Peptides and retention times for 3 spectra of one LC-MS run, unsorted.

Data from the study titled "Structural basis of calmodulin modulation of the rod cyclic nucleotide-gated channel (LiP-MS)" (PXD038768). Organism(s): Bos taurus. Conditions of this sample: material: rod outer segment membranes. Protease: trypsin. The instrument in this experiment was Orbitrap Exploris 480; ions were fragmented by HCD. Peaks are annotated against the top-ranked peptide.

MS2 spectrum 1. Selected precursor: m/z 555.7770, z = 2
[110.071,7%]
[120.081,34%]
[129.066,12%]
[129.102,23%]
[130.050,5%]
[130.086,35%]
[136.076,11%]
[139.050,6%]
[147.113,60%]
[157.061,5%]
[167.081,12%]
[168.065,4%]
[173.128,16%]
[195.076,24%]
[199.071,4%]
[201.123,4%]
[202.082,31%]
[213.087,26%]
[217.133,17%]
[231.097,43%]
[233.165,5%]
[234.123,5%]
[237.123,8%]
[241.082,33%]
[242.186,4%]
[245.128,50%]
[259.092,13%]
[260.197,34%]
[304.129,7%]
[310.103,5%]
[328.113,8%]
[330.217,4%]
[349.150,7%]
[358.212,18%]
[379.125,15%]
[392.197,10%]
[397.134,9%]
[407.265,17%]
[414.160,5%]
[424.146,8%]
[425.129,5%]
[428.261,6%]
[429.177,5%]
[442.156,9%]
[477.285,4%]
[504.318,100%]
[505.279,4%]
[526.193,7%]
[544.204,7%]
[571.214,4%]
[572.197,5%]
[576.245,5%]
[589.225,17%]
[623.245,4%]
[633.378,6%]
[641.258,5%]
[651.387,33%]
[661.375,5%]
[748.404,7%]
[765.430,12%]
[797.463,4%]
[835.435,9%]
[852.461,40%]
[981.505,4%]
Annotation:
147.11: y1 +K
260.20: y2 +I
407.27: y3 +F
504.32: y4 +P
651.39: y5 +F
765.43: y6 +N
852.46: y7 +S
981.51: y8 +E
259.09: b2 +EE
129.10: y1-H2O
130.09: y1-NH3
242.19: y2-H2O
748.40: y6-NH3
835.44: y7-NH3
241.08: b2-H2O
328.11: b3-H2O
442.16: b4-H2O
589.23: b5-H2O
231.10: a2
202.08: SN internal
217.13: FP-CO internal
245.13: FP internal
349.15: SNF internal
358.21: PFI internal
392.20: FPF internal
505.28: FPFI internal
120.08: Imm-F
ID: EESNFPFIK
P(correct): 0.99
Competing matches: none
Recorded at 83.2 min

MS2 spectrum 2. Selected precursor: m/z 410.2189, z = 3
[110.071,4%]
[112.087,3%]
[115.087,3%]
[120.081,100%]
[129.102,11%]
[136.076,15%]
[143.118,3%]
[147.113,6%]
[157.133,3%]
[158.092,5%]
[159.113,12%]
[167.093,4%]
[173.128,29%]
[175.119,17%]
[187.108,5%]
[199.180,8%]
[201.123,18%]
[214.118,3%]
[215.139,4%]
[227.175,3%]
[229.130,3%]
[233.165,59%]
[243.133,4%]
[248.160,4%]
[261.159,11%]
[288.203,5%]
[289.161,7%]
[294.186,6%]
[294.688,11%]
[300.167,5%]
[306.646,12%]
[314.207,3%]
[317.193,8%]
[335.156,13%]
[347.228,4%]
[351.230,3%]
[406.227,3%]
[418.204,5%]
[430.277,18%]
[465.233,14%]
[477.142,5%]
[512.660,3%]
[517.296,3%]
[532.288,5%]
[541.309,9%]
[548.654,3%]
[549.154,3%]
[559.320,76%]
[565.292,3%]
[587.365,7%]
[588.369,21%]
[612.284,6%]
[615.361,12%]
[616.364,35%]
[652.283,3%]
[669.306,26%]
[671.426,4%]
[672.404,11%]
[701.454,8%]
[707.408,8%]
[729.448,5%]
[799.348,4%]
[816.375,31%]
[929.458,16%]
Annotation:
175.12: y1 +R
289.16: y2 +N
418.20: y3 +E
612.28: y4 +H(+57.02)
306.65: y4²⁺
669.31: y5 +G
335.16: y5²⁺
816.38: y6 +F
929.46: y7 +L
465.23: y7²⁺
565.29: y9²⁺ +SI
187.11: b2 +VS
406.23: b7²⁺
158.09: y1-NH3
652.28: y5-NH3
799.35: y6-NH3
159.11: a2
314.21: SIL internal
110.07: Imm-H
112.09: Imm-R-NH3
120.08: Imm-F
ID: VSILFGH(+57.02)ENR
P(correct): 0.90
Competing matches: none
Recorded at 59.4 min

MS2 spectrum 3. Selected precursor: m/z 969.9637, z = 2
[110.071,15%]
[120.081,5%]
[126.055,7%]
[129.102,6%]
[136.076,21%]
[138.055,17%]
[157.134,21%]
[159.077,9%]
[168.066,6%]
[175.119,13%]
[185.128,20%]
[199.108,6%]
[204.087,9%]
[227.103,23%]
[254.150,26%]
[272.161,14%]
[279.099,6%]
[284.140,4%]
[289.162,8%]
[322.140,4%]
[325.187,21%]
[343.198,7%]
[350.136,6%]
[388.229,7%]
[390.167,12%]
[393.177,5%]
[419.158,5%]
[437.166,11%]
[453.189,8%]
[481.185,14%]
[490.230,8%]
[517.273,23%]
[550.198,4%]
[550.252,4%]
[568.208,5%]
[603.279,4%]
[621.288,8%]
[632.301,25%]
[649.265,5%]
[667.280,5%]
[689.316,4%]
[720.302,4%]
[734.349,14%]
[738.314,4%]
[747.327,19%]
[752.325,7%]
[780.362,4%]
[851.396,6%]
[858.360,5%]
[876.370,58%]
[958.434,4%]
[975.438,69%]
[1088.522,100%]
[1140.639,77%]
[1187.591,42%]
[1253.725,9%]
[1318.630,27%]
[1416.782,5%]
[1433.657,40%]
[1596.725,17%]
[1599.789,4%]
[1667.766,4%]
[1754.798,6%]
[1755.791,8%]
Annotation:
175.12: y1 +R
289.16: y2 +N
388.23: y3 +V
517.27: y4 +E
632.30: y5 +D
747.33: y6 +D
876.37: y7 +E
975.44: y8 +V
1088.52: y9 +L
1187.59: y10 +V
1318.63: y11 +M
1433.66: y12 +D
1596.73: y13 +Y
1667.77: y14 +A
1754.80: y15 +S
185.13: b2 +AL
272.16: b3 +S
343.20: b4 +A
621.29: b6 +YD
752.33: b7 +M
851.40: b8 +V
858.36: y7-H2O
254.15: b3-H2O
325.19: b4-H2O
603.28: b6-H2O
157.13: a2
159.08: SA internal
279.10: YD internal
322.14: SAY internal
350.14: AYD internal
437.17: SAYD internal
136.08: Imm-Y
1755.79: y15 iso1
ID: ALSAYDMVLVEDDEVNR
P(correct): 0.99
Competing matches: none
Recorded at 101.3 min